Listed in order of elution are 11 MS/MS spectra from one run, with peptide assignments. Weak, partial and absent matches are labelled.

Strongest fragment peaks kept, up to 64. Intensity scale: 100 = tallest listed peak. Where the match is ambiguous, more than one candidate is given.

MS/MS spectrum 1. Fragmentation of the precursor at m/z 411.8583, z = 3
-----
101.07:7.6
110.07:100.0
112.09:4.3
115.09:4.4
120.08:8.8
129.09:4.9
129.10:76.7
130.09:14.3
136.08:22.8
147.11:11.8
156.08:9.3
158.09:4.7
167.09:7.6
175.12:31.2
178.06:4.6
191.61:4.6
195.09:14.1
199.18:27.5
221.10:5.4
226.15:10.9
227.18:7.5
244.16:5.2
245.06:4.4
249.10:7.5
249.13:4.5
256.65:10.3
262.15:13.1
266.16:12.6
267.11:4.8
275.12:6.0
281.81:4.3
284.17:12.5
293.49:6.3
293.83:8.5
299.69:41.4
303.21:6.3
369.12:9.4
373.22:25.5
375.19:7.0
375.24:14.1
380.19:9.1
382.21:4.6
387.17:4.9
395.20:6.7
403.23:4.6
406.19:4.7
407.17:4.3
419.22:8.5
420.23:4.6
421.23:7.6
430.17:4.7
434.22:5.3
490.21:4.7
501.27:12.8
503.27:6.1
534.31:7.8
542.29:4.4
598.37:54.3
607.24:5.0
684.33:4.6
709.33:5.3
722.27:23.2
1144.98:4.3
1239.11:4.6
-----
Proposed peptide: DRDYGDHLSR (0.99)
From protein: RNA-binding motif protein, X-linked-like-2 (RBMXL2, O75526); Protein's organism: Homo sapiens
Assignments:
- 110.07: immonium H
- 112.09: immonium R-NH3
- 136.08: immonium Y
- 158.09: y(1)-NH3
- 175.12: y(1)
- 256.65: y(4) 2+
- 262.15: y(2)
- 267.11: b(4)-NH3 2+
- 375.24: y(3)
- 387.17: b(3)
- 406.19: precursor-NH3 3+
- 430.17: b(7) 2+
- 607.24: b(5)
- 684.33: y(6)
- 722.27: b(6)

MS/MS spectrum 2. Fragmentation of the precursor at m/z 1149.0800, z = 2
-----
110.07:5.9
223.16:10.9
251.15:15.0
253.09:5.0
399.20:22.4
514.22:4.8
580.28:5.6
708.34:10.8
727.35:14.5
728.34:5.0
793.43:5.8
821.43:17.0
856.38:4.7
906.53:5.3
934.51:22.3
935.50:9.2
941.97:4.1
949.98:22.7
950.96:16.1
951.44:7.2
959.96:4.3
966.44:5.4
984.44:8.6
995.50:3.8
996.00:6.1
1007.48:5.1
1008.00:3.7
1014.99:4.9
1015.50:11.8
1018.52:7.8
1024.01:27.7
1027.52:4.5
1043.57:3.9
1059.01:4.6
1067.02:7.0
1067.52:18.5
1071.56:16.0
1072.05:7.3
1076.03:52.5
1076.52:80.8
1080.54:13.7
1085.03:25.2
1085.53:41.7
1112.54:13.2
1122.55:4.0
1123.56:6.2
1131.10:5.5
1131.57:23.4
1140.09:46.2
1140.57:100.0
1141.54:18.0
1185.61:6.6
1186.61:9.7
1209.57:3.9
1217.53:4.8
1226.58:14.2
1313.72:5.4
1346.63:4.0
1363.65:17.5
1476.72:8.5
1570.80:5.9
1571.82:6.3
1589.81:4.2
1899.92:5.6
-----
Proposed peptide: HLGGSQQLLHNKQEGRDHDK (0.99)
From protein: Semenogelin-1 (SEMG1, P04279); Protein's organism: Homo sapiens
Assignments:
- 110.07: immonium H
- 223.16: a(2)
- 251.15: b(2)
- 253.09: int DH
- 399.20: y(3)
- 514.22: y(4)
- 580.28: b(6)
- 708.34: b(7)
- 727.35: y(6)
- 793.43: a(8)
- 821.43: b(8)
- 856.38: y(7)
- 934.51: b(9)
- 949.98: b(17) 2+
- 966.44: y(8)-H2O
- 984.44: y(8)
- 995.50: y(17) 2+
- 996.00: y(17) 2+ 13C
- 1014.99: y(18)-H2O 2+
- 1015.50: y(18)-NH3 2+
- 1018.52: b(18) 2+
- 1024.01: y(18) 2+
- 1043.57: a(10)
- 1067.02: b(19)-H2O 2+
- 1067.52: b(19)-NH3 2+
- 1071.56: b(10)
- 1072.05: y(19)-NH3 2+
- 1076.03: b(19) 2+
- 1076.52: b(19) 2+ 13C
- 1080.54: y(19) 2+
- 1112.54: y(9)
- 1140.09: precursor-H2O 2+
- 1140.57: precursor-NH3 2+
- 1185.61: b(11)
- 1209.57: y(10)-NH3
- 1226.58: y(10)
- 1313.72: b(12)
- 1346.63: y(11)-NH3
- 1363.65: y(11)
- 1476.72: y(12)
- 1570.80: b(14)
- 1571.82: y(13)-H2O
- 1589.81: y(13)

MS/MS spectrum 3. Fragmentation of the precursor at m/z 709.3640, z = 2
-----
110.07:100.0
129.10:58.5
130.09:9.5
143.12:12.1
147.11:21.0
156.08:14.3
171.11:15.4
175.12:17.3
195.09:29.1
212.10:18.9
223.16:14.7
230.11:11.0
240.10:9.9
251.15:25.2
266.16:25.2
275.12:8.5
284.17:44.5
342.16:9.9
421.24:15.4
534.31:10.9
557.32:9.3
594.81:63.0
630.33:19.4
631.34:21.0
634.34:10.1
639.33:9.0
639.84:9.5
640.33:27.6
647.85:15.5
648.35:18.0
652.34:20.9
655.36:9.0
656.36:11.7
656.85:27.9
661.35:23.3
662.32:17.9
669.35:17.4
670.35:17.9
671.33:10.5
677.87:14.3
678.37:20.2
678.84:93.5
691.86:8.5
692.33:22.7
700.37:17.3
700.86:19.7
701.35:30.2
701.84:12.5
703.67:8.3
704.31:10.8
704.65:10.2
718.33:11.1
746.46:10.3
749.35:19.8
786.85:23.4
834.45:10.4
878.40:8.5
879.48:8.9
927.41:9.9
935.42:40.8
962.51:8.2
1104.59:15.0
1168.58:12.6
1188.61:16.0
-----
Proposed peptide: ASAPEQSLKETEK (0.99)
From protein: Sperm protein associated with the nucleus on the X chromosome N4 (SPANXN4, Q5MJ08); Protein's organism: Homo sapiens
Assignments:
- 129.10: y(1)-H2O
- 130.09: y(1)-NH3
- 147.11: y(1)
- 212.10: b(3)-H2O
- 230.11: b(3)
- 594.81: y(10) 2+
- 630.33: y(11) 2+
- 634.34: y(5)
- 834.45: y(7)
- 962.51: y(8)
- 1188.61: y(10)

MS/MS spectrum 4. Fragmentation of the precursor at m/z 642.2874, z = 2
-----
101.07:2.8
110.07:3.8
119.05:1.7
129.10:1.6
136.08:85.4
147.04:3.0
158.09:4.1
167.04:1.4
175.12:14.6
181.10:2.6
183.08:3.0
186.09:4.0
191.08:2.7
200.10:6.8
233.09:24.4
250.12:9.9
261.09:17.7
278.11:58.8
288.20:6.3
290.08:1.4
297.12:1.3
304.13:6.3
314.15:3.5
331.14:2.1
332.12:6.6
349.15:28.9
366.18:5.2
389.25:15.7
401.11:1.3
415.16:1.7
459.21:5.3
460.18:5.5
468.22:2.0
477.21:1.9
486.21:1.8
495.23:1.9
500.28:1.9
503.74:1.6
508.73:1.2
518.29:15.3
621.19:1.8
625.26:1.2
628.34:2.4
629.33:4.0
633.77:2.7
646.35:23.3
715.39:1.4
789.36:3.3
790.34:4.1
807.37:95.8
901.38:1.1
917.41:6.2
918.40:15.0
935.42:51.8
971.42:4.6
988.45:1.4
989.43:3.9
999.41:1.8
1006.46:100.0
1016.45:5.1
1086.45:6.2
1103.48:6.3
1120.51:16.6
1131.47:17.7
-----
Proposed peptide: not identified

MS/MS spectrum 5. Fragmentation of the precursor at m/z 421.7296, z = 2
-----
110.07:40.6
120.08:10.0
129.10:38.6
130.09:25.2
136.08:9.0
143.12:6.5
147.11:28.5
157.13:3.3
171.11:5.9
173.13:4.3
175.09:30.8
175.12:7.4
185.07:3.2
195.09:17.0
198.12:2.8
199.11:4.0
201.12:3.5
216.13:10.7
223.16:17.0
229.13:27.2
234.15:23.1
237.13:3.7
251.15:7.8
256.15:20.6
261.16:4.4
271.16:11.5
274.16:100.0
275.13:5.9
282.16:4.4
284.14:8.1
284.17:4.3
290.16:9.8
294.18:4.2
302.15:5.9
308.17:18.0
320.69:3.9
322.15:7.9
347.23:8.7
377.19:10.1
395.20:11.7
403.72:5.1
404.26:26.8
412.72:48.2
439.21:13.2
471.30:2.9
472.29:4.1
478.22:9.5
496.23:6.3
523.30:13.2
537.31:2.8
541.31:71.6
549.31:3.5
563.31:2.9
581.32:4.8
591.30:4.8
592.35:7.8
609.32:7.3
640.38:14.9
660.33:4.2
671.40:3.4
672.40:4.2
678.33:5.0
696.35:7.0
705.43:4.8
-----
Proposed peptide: none found

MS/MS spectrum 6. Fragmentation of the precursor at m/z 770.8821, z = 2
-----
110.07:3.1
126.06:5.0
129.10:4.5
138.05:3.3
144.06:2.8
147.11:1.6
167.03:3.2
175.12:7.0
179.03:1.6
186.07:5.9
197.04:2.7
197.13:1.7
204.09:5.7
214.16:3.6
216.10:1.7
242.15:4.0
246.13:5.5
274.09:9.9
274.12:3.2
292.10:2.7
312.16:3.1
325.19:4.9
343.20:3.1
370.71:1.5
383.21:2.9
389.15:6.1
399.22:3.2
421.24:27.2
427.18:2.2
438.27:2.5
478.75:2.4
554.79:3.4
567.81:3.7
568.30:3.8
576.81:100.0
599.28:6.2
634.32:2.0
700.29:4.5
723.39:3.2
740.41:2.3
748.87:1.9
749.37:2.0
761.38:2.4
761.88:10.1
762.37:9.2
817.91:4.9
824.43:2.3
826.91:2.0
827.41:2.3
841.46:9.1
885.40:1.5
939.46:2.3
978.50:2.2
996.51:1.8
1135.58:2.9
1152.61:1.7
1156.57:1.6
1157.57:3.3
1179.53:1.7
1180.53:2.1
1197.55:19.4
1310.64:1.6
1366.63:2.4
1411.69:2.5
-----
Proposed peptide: C[Carbamidomethyl]LDPVDTPNPTRR (0.99)
From protein: Antileukoproteinase (SLPI, P03973); Protein's organism: Homo sapiens
Assignments:
- 175.12: y(1)
- 197.13: int PV
- 246.13: a(2)
- 274.12: b(2)
- 312.16: int DPV
- 370.71: y(6) 2+
- 389.15: b(3)
- 421.24: y(7) 2+
- 427.18: int DPVD
- 478.75: y(8) 2+
- 567.81: y(10)-H2O 2+
- 568.30: y(10)-NH3 2+
- 576.81: y(10) 2+
- 634.32: y(11) 2+
- 700.29: b(6)
- 723.39: y(6)-NH3
- 740.41: y(6)
- 761.88: precursor-H2O 2+
- 762.37: precursor-NH3 2+
- 824.43: y(7)-NH3
- 841.46: y(7)
- 939.46: y(8)-NH3
- 1135.58: y(10)-NH3
- 1152.61: y(10)
- 1366.63: b(12)

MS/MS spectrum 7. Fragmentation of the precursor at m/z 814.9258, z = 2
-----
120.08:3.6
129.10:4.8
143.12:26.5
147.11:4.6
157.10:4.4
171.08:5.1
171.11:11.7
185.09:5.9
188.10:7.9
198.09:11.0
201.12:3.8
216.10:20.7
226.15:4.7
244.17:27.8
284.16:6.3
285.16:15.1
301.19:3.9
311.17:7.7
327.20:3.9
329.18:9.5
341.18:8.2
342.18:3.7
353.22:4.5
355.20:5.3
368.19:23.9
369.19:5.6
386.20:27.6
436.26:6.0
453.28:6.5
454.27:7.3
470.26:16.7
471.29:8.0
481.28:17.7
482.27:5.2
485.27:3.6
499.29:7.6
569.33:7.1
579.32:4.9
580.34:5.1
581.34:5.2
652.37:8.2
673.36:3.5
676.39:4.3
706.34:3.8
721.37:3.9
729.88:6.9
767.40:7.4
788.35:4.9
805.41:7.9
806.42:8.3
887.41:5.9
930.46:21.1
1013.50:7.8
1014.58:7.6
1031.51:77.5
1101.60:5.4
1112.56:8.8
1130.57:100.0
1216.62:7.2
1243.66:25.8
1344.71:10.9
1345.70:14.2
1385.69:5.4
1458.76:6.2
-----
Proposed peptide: SPVEDSPQISITDIK (0.90)
From protein: Transketolase-like protein 2 (TKTL2, Q9H0I9); Protein's organism: Homo sapiens
Assignments:
- 129.10: y(1)-H2O
- 147.11: y(1)
- 157.10: a(2)
- 185.09: b(2)
- 284.16: b(3)
- 499.29: y(9)-NH3 2+
- 673.36: y(12) 2+
- 676.39: y(6)
- 806.42: precursor-NH3 2+
- 1014.58: y(9)
- 1101.60: y(10)
- 1216.62: y(11)
- 1345.70: y(12)

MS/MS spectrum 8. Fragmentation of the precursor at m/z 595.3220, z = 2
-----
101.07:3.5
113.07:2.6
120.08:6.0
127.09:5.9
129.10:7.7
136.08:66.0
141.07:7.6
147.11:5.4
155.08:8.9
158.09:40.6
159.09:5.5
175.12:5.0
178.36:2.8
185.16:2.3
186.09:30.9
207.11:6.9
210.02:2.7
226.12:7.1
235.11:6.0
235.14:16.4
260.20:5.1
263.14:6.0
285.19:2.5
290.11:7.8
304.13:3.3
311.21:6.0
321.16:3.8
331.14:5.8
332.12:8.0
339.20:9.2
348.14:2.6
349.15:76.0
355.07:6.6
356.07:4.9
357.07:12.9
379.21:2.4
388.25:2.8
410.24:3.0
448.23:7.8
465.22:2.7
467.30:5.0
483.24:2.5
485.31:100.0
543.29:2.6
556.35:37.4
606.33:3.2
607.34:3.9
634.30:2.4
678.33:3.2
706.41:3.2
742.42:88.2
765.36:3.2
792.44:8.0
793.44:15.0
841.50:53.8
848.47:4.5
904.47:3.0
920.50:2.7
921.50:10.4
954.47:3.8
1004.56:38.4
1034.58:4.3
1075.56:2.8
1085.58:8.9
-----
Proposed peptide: NAYVWAPGALK (0.99)
From protein: Epididymal secretory protein E3-alpha (EDDM3A, Q14507); Protein's organism: Homo sapiens
Assignments:
- 127.09: int PG-CO
- 129.10: y(1)-H2O
- 136.08: immonium Y
- 147.11: y(1)
- 155.08: int PG
- 158.09: a(2)
- 159.09: immonium W
- 186.09: b(2)
- 207.11: int AY-CO
- 226.12: int APG
- 235.11: int AY
- 235.14: int YV-CO
- 260.20: y(2)
- 263.14: int YV
- 321.16: a(3)
- 331.14: b(3)-H2O
- 332.12: b(3)-NH3
- 339.20: int PGAL
- 349.15: b(3)
- 388.25: y(4)
- 485.31: y(5)
- 556.35: y(6)
- 634.30: b(5)
- 742.42: y(7)
- 841.50: y(8)
- 1004.56: y(9)

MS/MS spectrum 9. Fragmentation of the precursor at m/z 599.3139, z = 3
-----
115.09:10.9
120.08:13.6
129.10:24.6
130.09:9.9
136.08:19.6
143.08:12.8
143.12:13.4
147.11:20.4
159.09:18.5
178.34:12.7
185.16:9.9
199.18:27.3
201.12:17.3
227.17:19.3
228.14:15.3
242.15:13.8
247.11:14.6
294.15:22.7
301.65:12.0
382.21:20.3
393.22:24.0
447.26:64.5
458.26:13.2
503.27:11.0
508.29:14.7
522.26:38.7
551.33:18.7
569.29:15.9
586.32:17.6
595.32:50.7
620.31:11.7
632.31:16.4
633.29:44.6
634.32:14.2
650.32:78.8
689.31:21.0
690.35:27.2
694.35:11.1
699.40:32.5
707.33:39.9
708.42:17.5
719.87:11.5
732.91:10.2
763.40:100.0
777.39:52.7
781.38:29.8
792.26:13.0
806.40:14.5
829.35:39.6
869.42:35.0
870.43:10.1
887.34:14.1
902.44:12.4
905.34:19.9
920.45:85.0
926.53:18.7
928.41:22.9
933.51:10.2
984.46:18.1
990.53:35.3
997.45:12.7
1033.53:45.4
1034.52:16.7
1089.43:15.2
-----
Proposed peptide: AAEKGYSVGGLLQEVM[Oxidation]K (0.99)
From protein: A-kinase anchor protein 4 (AKAP4, Q5JQC9); Protein's organism: Homo sapiens
Assignments:
- 115.09: a(2)
- 129.10: y(1)-H2O
- 130.09: y(1)-NH3
- 136.08: immonium Y
- 143.08: b(2)
- 147.11: y(1)
- 199.18: int LL-CO
- 227.17: int LL
- 228.14: int GGL
- 242.15: int LQ
- 247.11: int VM[Oxidation]
- 294.15: y(2)
- 301.65: b(6)-H2O 2+
- 382.21: y(6) 2+
- 393.22: y(3)
- 458.26: y(4)-CH4SO
- 522.26: y(4)
- 586.32: y(5)-CH4SO
- 620.31: b(6)
- 632.31: y(5)-H2O
- 633.29: y(5)-NH3
- 650.32: y(5)
- 690.35: y(13)-NH3 2+
- 699.40: y(6)-CH4SO
- 707.33: b(7)
- 763.40: y(6)
- 806.40: b(8)
- 902.44: b(10)-H2O
- 920.45: b(10)
- 926.53: y(9)-CH4SO
- 933.51: y(8)
- 990.53: y(9)
- 1033.53: b(11)

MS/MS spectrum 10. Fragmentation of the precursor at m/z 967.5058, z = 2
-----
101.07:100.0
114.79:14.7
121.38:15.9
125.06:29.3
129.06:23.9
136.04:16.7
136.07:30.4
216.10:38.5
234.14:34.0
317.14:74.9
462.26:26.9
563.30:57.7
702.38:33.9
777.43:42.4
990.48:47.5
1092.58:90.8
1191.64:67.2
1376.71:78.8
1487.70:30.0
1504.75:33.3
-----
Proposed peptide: TSQIQGQVSEVTLTLDSK (0.90)
From protein: Protein-glutamine gamma-glutamyltransferase 4 (TGM4, P49221); Protein's organism: Homo sapiens
Assignments:
- 101.07: immonium Q
- 216.10: int SQ
- 234.14: y(2)
- 317.14: b(3)
- 462.26: y(4)
- 563.30: y(5)
- 777.43: y(7)
- 1092.58: y(10)
- 1191.64: y(11)
- 1376.71: y(13)

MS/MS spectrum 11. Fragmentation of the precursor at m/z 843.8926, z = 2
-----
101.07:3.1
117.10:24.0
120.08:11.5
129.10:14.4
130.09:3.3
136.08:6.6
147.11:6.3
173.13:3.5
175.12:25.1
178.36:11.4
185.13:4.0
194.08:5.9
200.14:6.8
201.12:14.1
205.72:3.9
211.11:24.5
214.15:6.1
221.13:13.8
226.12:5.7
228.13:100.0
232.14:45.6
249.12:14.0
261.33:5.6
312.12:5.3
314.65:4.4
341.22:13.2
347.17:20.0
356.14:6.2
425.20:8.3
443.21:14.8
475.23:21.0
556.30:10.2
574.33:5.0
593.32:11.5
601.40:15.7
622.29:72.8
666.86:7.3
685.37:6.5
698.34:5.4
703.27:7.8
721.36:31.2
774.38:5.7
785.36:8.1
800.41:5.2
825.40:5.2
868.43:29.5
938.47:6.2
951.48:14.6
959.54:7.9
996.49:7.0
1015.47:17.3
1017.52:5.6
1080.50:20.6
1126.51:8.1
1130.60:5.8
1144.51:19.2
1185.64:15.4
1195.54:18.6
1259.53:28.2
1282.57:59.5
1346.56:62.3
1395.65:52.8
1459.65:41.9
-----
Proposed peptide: VQLSDEM[Oxidation]FVFQDGR (0.99)
From protein: Protein chibby homolog 2 (CBY2, Q8NA61); Protein's organism: Homo sapiens
Assignments:
- 101.07: immonium Q
- 120.08: immonium F
- 173.13: int LS-CO
- 175.12: y(1)
- 200.14: a(2)
- 201.12: int LS
- 211.11: b(2)-NH3
- 228.13: b(2)
- 232.14: y(2)
- 341.22: b(3)
- 347.17: y(3)
- 475.23: y(4)
- 622.29: y(5)
- 721.36: y(6)
- 785.36: y(13)-H2O 2+
- 868.43: y(7)
- 1015.47: y(8)
- 1144.51: y(9)
- 1195.54: b(10)-NH3
- 1259.53: y(10)
- 1282.57: y(11)-CH4SO
- 1346.56: y(11)
- 1395.65: y(12)-CH4SO
- 1459.65: y(12)

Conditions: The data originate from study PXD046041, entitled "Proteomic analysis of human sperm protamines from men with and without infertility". The sample comes from Homo sapiens. The study assesses protamine isoforms and post-translational modifications in human sperm to find how they differ in infertile men with reduced sperm motility or low sperm count. Sperm from fertile normozoospermic men, infertile asthenozoospermic men and infertile oligoasthenoteratozoospermic men were analysed by top-down and bottom-up LC-MS. These bottom-up runs digest gel-isolated protamine bands with trypsin, chymotrypsin or elastase. Sample conditions: material: sperm; extract: acid-extracted protamines, gel bands of protamine 1 and 2. The peptides result from digestion with trypsin. Source instrument: Orbitrap Fusion Lumos.